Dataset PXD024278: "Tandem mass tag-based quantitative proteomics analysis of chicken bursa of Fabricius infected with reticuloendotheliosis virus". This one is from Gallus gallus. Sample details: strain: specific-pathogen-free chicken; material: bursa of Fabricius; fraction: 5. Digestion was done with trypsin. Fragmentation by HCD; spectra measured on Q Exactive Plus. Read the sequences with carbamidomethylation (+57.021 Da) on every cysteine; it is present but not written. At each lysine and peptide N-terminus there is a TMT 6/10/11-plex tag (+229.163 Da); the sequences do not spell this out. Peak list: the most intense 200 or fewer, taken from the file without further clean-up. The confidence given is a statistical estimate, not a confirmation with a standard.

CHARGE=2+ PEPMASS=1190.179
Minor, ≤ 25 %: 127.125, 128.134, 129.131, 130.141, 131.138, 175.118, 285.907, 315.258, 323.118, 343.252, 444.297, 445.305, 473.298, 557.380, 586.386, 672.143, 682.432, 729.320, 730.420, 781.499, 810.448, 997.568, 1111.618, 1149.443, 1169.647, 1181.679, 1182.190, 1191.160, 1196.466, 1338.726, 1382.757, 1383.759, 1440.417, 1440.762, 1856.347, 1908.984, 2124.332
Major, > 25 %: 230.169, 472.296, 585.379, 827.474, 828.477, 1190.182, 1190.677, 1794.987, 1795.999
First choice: IELPVTDNVQTIPPPYVVR
Match confidence: high
PTMs: only the fixed ones
Elemental formula: C107[13C]4H180N25[15N]O31
Calculated mass: 2378.3412 Da
Cleavages seen: 12 of 18
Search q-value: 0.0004
Source protein: BRISC and BRCA1 A complex member 1 (BABAM1, A0A8V1AH74)
Measured neutral mass: 2378.343 Da
Stretches of unproven order: T6-D7, T11-I12, P14-V18
Identified fragments: 127.125 reporter ion; 128.134 reporter ion; 129.131 reporter ion; 130.141 reporter ion; 131.138 reporter ion; 175.118 y1; 230.169 intact tag; 315.258 a1; 343.252 b1; 444.297 a2; 472.296 b2; 473.298 b2+i; 557.380 a3; 585.379 b3; 586.386 b3+i; 682.432 b4; 730.420 y6; 781.499 b5; 810.448 y7-NH3; 827.474 y7; 828.477 y7+i; 997.568 b7; 1111.618 b8; 1169.647 y10; 1181.679 prec-NH3²⁺; 1182.190 prec-NH3²⁺+i; 1338.726 b10; 1382.757 y12; 1383.759 y12+i; 1794.987 y16; 1795.999 y16+i